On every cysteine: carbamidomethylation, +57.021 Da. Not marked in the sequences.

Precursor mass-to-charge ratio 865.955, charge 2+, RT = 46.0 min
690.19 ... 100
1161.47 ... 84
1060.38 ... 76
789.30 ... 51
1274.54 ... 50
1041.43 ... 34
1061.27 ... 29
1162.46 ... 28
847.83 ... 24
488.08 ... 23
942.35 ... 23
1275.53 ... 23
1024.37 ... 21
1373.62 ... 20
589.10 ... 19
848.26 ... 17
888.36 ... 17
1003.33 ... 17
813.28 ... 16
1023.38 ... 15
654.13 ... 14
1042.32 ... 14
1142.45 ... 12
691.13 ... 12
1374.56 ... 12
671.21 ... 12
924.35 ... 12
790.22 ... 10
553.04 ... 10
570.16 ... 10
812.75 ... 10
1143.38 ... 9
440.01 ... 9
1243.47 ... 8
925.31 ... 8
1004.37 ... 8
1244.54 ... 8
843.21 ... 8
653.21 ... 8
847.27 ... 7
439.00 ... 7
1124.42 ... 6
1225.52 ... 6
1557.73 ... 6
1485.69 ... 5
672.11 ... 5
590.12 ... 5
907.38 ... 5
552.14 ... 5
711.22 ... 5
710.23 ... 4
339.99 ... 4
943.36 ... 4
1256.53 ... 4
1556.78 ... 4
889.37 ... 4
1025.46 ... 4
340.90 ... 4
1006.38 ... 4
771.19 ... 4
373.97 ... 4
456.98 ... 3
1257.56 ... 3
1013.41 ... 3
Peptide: GNSVVITGDVVTTNQAR, very high, 99%
Modifications: none | Molecular formula: C71H123N23O27 | Backbone bonds with an ion: 13 of 16 | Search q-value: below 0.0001 | Precursor neutral mass: 1729.895 Da | Stretches of unproven order: G1-V4
Identified fragments: 373.97 [y3]; 488.08 [y4]; 589.10 [y5]; 690.19 [y6]; 789.30 [y7]; 888.36 [y8]; 1003.33 [y9]; 1060.38 [y10]; 1161.47 [y11]; 1274.54 [y12]; 1373.62 [y13]; 456.98 [b5]; 570.16 [b6]; 671.21 [b7]; 843.21 [b9]; 942.35 [b10]; 1041.43 [b11]; 1142.45 [b12]; 1243.47 [b13]; 1485.69 [b15]; 1556.78 [b16]; 1256.53 [y12-H2O]; 339.99 [b4-H2O]; 439.00 [b5-H2O]; 440.01 [b5-NH3]; 552.14 [b6-H2O]; 553.04 [b6-NH3]; 653.21 [b7-H2O]; 654.13 [b7-NH3]; 710.23 [b8-H2O]; 711.22 [b8-NH3]; 924.35 [b10-H2O]; 1023.38 [b11-H2O]; 1024.37 [b11-NH3]; 1124.42 [b12-H2O]; 1225.52 [b13-H2O]; 1013.41 [a11]; 590.12 [y5 M+1]; 691.13 [y6 M+1]; 790.22 [y7 M+1]; 889.37 [y8 M+1]; 943.36 [b10 M+1]; 1004.37 [y9 M+1]; 1025.46 [b11-NH3 M+1]; 1042.32 [b11 M+1]; 1061.27 [y10 M+1]; 1143.38 [b12 M+1]; 1162.46 [y11 M+1]; 1244.54 [b13 M+1]; 1275.53 [y12 M+1]; 1374.56 [y13 M+1]

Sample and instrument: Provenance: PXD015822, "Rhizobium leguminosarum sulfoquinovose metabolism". Source species: Rhizobium cf. leguminosarum. Sample conditions: material: whole cell lysate; treatment: sulfoquinovose. Digestion was done with trypsin. Run on LTQ Orbitrap Elite, fragmented with CID. Fragment tolerance: 0.5 m/z.